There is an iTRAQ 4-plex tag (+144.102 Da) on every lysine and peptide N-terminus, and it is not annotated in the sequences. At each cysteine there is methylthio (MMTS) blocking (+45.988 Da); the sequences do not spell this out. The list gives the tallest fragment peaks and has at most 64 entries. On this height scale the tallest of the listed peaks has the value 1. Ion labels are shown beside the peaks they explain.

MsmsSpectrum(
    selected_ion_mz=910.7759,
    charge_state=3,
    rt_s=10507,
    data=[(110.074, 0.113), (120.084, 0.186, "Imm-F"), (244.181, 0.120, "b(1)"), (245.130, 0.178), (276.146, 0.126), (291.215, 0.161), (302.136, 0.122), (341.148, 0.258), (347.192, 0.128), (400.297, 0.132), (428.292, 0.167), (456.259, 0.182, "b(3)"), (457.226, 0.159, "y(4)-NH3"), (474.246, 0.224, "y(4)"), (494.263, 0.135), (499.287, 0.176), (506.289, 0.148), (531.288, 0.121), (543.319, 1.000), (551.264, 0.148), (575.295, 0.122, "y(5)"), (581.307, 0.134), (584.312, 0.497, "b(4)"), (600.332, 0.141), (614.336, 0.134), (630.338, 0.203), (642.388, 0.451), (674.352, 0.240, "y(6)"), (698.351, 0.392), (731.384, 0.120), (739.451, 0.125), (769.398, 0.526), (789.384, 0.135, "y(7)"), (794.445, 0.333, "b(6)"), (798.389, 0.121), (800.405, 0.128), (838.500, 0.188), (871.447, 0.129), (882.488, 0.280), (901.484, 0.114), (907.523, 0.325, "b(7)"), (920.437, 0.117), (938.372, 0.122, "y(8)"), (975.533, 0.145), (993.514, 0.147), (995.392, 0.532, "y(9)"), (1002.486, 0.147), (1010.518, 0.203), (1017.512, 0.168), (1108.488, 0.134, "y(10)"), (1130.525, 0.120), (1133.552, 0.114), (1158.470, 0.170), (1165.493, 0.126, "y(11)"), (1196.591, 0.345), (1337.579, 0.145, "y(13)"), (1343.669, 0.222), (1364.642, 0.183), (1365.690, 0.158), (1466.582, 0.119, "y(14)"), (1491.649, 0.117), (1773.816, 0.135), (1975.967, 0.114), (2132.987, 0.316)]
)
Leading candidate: VPDQPIIPFIEGDGIGCDVTPAMR (99%)
Error: -10.6 ppm
Intensity explained: 29%
Bonds covered: 15 of 23
Measured neutral mass: 2729.306 Da

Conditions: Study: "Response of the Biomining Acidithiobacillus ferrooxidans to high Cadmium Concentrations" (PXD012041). Sample: Acidithiobacillus ferrooxidans ATCC 53993. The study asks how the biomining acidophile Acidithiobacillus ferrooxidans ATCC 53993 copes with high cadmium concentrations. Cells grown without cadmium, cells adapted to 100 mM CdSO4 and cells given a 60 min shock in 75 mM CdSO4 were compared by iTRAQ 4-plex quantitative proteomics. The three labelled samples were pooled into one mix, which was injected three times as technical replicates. Experimental condition: strain: ATCC 53993; material: cells; itraq mix: control (114), adapted to 100 mM CdSO4 (115), 60 min shock in 75 mM CdSO4 (116). Proteins were subjected to digestion with trypsin. Acquired on TripleTOF 5600.